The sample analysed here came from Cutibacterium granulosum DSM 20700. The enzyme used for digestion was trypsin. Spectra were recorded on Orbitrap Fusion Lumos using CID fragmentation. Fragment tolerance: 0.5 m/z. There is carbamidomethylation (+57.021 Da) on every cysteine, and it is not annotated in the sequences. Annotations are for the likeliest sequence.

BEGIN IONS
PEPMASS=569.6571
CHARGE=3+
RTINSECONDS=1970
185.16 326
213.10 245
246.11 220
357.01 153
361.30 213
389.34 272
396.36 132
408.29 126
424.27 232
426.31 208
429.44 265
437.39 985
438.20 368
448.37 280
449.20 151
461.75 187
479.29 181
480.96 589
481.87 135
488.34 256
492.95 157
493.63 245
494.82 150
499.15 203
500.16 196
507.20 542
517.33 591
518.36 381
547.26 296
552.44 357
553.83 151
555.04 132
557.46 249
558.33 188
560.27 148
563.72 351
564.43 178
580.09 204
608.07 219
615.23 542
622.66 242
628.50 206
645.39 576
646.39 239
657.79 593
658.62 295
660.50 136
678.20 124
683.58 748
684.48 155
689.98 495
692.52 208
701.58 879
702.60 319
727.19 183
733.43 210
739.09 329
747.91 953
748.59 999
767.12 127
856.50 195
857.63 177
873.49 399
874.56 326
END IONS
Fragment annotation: 185.16 = a2; 213.10 = b2; 389.34 = y3; 426.31 = b7++; 479.29 = b4; 488.34 = y4; 499.15 = y13+++; 507.20 = y9++; 553.83 = b10++; 563.72 = precursor-H2O+++; 564.43 = y10++; 615.23 = y11++; 683.58 = y12++; 747.91 = y13++; 767.12 = b14++; 856.50 = y8
Peptide call: VLEHTDRPSALVLTR
Match confidence: 0.99
Theoretical neutral mass: 1705.9475 Da
Precursor error: +1.1 ppm
Share of listed intensity explained: 27%
Bonds covered: 10 of 14
Neutral mass: 1705.949 Da